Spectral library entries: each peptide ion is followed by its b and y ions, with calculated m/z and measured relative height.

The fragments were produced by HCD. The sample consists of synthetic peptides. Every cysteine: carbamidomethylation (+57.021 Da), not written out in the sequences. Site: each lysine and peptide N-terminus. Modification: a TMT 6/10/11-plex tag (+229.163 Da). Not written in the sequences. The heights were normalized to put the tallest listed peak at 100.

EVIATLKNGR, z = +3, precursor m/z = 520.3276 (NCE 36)
175.119 59 <y1>; 232.140 55 <y2>; 346.183 9 <y3>; 359.213 64 <b1>;
408.766 9 <y5++>; 458.281 95 <b2>; 459.290 14 <y6++>; 494.809 18 <y7++>;
551.351 45 <y8++>; 571.365 82 <b3>; 600.885 86 <y9++>; 607.400 68 <b7++>;
642.402 82 <b4>; 664.421 36 <b8++>; 692.932 73 <b9++>; 703.441 100 <y4>;
743.450 55 <b5>; 816.525 14 <y5>; 856.534 14 <b6>; 917.573 23 <y6>;
988.610 41 <y7>; 1101.694 18 <y8>

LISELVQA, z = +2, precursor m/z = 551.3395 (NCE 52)
218.114 3 <y2>; 343.254 100 <b1>; 456.338 59 <b2>; 543.370 69 <b3>;
672.413 67 <b4>; 785.497 4 <b5>

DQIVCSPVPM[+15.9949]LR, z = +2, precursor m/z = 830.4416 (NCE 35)
175.119 59 <y1>; 288.203 17 <y2>; 345.197 100 <b1>; 473.256 83 <b2>;
532.291 10 <y4>; 586.340 75 <b3>; 685.408 58 <b4>; 815.444 5 <y7>;
845.439 30 <b5>; 932.471 47 <b6>; 975.475 7 <y8>; 1029.524 5 <b7>;
1074.543 9 <y9>; 1128.592 46 <b8>; 1187.628 2 <y10>; 1315.686 4 <y11>

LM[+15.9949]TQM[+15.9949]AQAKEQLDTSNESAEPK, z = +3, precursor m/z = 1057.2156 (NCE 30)
343.254 14 <b1>; 376.276 5 <y1>; 473.328 100 <y2>; 602.371 9 <y3>;
673.408 9 <y4>; 760.440 14 <y5>; 811.936 9 <b10++>; 875.965 5 <b11++>;
889.483 5 <y6>; 932.507 5 <b12++>; 990.021 14 <b13++>; 1003.526 9 <y7>;
1017.541 5 <y14++>; 1090.558 9 <y8>; 1152.608 5 <y17++>; 1191.605 27 <y9>;
1306.632 9 <y10>; 1349.159 9 <b20++>; 1419.716 5 <y11>

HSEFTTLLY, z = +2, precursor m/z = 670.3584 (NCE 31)
182.081 17 <y1>; 295.165 40 <y2>; 365.690 53 <b4++>; 367.229 10 <b1>;
416.214 37 <b5++>; 454.261 7 <b2>; 466.737 50 <b6++>; 523.279 10 <b7++>;
583.304 50 <b3>; 730.372 47 <b4>; 831.420 33 <b5>; 932.468 100 <b6>;
1045.552 70 <b7>; 1158.636 10 <b8>

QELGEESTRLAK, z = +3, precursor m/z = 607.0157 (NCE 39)
358.229 57 <b1>; 358.753 5 <y4++>; 376.276 66 <y1>; 409.276 12 <y5++>;
447.313 100 <y2>; 452.793 73 <y6++>; 487.271 70 <b2>; 517.314 73 <y7++>;
560.397 87 <y3>; 581.835 4 <y8++>; 600.355 46 <b3>; 610.346 27 <y9++>;
630.325 25 <b9++>; 657.377 38 <b4>; 666.888 52 <y10++>; 722.386 17 <b11++>;
731.409 68 <y11++>; 786.419 70 <b5>; 915.462 36 <b6>; 1002.494 12 <b7>;
1103.542 6 <b8>; 1219.684 5 <y9>

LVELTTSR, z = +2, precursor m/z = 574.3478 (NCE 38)
175.119 89 <y1>; 262.151 14 <y2>; 343.254 74 <b1>; 363.199 9 <y3>;
442.323 40 <b2>; 464.246 10 <y4>; 571.365 100 <b3>; 577.330 49 <y5>;
684.449 48 <b4>; 706.373 23 <y6>; 785.497 27 <b5>; 805.441 46 <y7>;
886.545 9 <b6>

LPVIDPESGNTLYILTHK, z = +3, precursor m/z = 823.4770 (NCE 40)
257.171 15 <y2++>; 307.695 6 <y3++>; 343.254 86 <b1>; 376.276 79 <y1>;
440.307 6 <b2>; 502.311 5 <y6++>; 513.335 54 <y2>; 539.375 26 <b3>;
614.382 57 <y3>; 652.460 28 <b4>; 727.466 39 <y4>; 767.486 100 <b5>;
840.550 21 <y5>; 993.582 18 <b7>; 1003.614 20 <y6>; 1080.614 10 <b8>;
1116.698 5 <y7>; 1137.635 7 <b9>; 1217.745 5 <y8>; 1251.678 7 <b10>;
1352.726 5 <b11>

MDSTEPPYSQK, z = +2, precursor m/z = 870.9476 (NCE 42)
361.211 29 <b1>; 376.276 46 <y1>; 426.245 3 <y5++>; 474.771 5 <y6++>;
476.238 100 <b2>; 504.334 21 <y2>; 563.270 37 <b3>; 591.366 40 <y3>;
664.317 37 <b4>; 754.430 13 <y4>; 793.360 59 <b5>; 851.482 39 <y5>;
890.413 12 <b6>; 948.535 69 <y6>; 987.465 1 <b7>; 1077.578 3 <y7>;
1265.657 2 <y9>

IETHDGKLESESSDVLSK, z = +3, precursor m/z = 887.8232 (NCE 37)
343.254 46 <b1>; 376.276 100 <y1>; 463.308 43 <y2>; 472.297 43 <b2>;
573.345 26 <b3>; 576.392 40 <y3>; 620.359 26 <b7++>; 675.460 46 <y4>;
676.901 24 <b8++>; 710.403 13 <b4>; 741.422 34 <b9++>; 784.938 10 <b10++>;
790.487 11 <y5>; 825.430 80 <b5>; 849.459 11 <b11++>; 919.020 57 <y13++>;
964.551 30 <y7>; 976.533 18 <y14++>; 994.005 69 <b14++>; 1043.539 16 <b15++>;
1045.062 12 <y15++>; 1095.586 12 <y16++>; 1160.108 20 <y17++>; 1180.626 22 <y9>;
1309.668 11 <y10>; 1422.753 15 <y11>

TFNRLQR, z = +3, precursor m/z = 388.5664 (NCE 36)
175.119 100 <y1>; 208.634 2 <y3++>; 286.685 5 <y4++>; 303.178 46 <y2>;
331.218 61 <b1>; 343.706 5 <y5++>; 374.719 45 <b4++>; 416.262 46 <y3>;
431.261 6 <b5++>; 478.286 36 <b2>; 495.290 15 <b6++>; 592.329 20 <b3>